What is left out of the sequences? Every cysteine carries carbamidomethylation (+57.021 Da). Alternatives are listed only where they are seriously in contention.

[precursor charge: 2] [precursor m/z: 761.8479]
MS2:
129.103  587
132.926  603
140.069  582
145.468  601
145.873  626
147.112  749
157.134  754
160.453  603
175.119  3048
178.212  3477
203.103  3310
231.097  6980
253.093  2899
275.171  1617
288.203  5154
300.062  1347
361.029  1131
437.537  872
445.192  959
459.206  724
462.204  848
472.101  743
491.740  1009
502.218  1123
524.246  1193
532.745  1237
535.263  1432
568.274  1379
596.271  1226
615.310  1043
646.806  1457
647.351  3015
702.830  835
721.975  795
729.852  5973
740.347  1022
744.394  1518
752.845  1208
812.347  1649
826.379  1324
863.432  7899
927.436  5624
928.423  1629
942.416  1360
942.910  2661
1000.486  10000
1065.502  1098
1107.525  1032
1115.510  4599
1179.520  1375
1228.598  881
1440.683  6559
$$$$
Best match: TELDHTDFM[Oxidation]EIR (99%)
PTMs: oxidation on M9
Monoisotopic mass: 1521.6770 Da
Error: +2.8 ppm
Cleavages seen: 8 of 11
Residues the ladder does not order: T1-E2, F8-E10
Ion assignments:
m/z 1000.49: y8-CH4SO+
m/z 863.43: y7-CH4SO+
m/z 231.10: b2+
m/z 729.85: p-CH4SO++
m/z 927.44: y7+
m/z 288.20: y2+
m/z 1115.51: y9-CH4SO+
m/z 203.10: a2+
m/z 175.12: y1+
m/z 647.35: y5-CH4SO+
m/z 812.35: b7+
m/z 646.81: y10++
m/z 568.27: a5+
m/z 1179.52: y9+
m/z 826.38: y6+
m/z 532.75: y8++
m/z 596.27: b5+
m/z 752.85: p-H2O++
m/z 1228.60: y10-CH4SO+
m/z 459.21: b4+

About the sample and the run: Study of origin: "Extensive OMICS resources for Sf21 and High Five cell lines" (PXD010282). The study covers Spodoptera frugiperda and Trichoplusia ni. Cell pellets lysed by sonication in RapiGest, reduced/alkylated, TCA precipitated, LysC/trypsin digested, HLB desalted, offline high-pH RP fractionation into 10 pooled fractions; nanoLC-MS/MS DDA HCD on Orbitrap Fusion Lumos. Conditions of this sample: strain: High Five; material: cells; extract: tryptic peptides, high pH reversed-phase prefractionated; method: MaxQuant Andromeda peak list, HCD FTMS. Proteolysis was carried out with trypsin. The peak lists were processed by MaxQuant, which moves fragments of known charge to their 1+ m/z.